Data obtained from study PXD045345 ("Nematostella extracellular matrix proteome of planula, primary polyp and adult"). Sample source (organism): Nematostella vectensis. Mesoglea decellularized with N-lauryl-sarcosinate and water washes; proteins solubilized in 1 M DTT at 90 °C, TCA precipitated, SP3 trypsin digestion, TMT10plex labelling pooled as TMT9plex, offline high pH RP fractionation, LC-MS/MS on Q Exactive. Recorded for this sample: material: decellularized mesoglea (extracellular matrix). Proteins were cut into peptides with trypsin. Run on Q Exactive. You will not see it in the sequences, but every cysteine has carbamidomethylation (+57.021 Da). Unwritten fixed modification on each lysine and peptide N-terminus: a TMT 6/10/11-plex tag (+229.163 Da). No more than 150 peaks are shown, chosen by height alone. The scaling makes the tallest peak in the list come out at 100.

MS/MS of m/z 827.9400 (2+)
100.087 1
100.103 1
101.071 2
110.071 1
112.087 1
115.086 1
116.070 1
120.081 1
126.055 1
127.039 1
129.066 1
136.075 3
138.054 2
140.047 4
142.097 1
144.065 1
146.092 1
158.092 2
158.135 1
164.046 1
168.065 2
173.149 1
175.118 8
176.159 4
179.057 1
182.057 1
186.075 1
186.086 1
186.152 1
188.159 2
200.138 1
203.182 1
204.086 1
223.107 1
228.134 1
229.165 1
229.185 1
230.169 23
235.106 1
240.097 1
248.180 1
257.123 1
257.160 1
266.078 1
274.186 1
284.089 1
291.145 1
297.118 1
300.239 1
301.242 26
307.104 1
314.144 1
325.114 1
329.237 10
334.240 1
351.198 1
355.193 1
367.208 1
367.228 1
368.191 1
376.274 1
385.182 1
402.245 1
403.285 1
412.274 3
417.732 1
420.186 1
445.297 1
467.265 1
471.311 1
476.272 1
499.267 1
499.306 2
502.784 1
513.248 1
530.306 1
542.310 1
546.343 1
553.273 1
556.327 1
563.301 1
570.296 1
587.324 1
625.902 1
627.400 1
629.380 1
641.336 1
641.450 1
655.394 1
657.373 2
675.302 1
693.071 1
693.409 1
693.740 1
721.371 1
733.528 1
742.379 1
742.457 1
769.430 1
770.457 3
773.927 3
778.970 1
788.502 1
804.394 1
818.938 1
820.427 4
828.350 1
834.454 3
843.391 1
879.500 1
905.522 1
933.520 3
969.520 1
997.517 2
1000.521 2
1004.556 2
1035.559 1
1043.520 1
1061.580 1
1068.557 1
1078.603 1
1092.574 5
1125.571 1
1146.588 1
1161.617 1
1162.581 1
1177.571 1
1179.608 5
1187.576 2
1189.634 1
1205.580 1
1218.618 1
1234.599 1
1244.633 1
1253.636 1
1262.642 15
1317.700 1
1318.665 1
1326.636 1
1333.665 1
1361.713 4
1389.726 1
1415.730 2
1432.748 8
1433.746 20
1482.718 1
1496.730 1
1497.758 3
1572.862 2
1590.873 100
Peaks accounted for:
y_1	175.118
y_2	274.186
y_3	402.245
y_4	530.306
y_5	587.324
y_9	1035.559
y_10	1092.574
y_11	1179.608
y_12	1326.636
b_1	329.237
b_2	476.272
b_3	563.301
b_5	721.371
b_6	834.454
b_7	997.517
b_8	1068.557
b_9	1125.571
b_10	1253.636
y_1-17	158.092
y_2-17	257.160
y_5-17	570.296
y_6-17	641.336
y_7-17	804.394
y_11-17	1162.581
y_12-64	1262.642
b_2-64	412.274
b_3-64	499.306
b_4-64	556.327
b_5-64	657.373
b_6-64	770.457
b_7-64	933.520
b_8-64	1004.556
b_9-64	1061.580
b_10-64	1189.634
b_11-64	1317.700
a_1	301.242
a_7	969.520
prec-18^2	818.938
int(AGQ)	257.123
int(GQQ)	314.144
int(AGQQ)	385.182
int(YAGQ)	420.186
Q immonium	101.071
R-17 immonium	112.087
Y immonium	136.075
whole tag	230.169
Plausible peptides: {"VM(ox)SGTLYAGQQVR": "very strong"}
Mass error: -3.4 ppm
Bonds covered: 12 of 12
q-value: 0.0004
Protein match: 116 kDa U5 small nuclear ribonucleoprotein component (NEMVEDRAFT_v1g189775, A7SGZ8)
Taxon: Nematostella vectensis
Neutral mass: 1653.865 Da
Order not shown by the fragments: none